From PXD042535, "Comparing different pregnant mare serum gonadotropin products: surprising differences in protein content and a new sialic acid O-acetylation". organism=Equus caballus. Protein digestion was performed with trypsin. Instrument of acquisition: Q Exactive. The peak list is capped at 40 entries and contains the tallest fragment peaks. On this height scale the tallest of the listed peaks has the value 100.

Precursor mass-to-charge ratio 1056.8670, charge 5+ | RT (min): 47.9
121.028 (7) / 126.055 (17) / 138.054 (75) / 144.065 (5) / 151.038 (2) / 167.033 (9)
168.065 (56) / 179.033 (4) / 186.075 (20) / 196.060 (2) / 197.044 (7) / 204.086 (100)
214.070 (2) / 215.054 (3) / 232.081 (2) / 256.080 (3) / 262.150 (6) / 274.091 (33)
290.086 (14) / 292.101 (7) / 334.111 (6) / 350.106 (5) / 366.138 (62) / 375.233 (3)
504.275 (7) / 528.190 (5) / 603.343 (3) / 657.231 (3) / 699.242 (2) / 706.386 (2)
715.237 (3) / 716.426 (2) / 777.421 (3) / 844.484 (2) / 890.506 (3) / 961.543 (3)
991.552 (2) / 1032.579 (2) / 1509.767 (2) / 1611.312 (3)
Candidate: VVHAVEAALAAFNAQNN[+2261.7939]GSYFQLVEISR, probability 90%
Modified residues: an N-glycan of composition HexNAc5Hex4NeuAc1NeuGc1 on N17 | Monoisotopic mass: 5279.3298 Da | Explained intensity: 85% | Bond coverage: 12 of 27 | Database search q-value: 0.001 | Protein match: Alpha-2-HS-glycoprotein (AHSG, A0A5F5Q0V8) | Protein positions: 159-186 | Precursor neutral mass: 5279.299 Da | Residues whose order the peaks leave open: V1-A7, F12-Y20, S27-R28
What each peak is: 262.15 -> y2 | 375.23 -> y3 | 504.28 -> y4 | 603.34 -> y5 | 716.43 -> y6 | 844.48 -> y7 | 991.55 -> y8 | 706.39 -> b7 | 777.42 -> b8 | 890.51 -> b9 | 961.54 -> b10 | 1032.58 -> b11 | 138.05 -> ox HexNAc fragment | 144.07 -> ox HexNAc fragment | 168.07 -> ox HexNAc-2H2O | 186.08 -> ox HexNAc-H2O | 204.09 -> ox HexNAc | 274.09 -> ox NeuAc-H2O | 290.09 -> ox NeuGc-H2O | 292.10 -> ox NeuAc | 366.14 -> ox HexHexNAc | 528.19 -> ox Hex2HexNAc | 657.23 -> ox HexHexNAcNeuAc | 1509.77 -> Y0++ | 1611.31 -> Y1++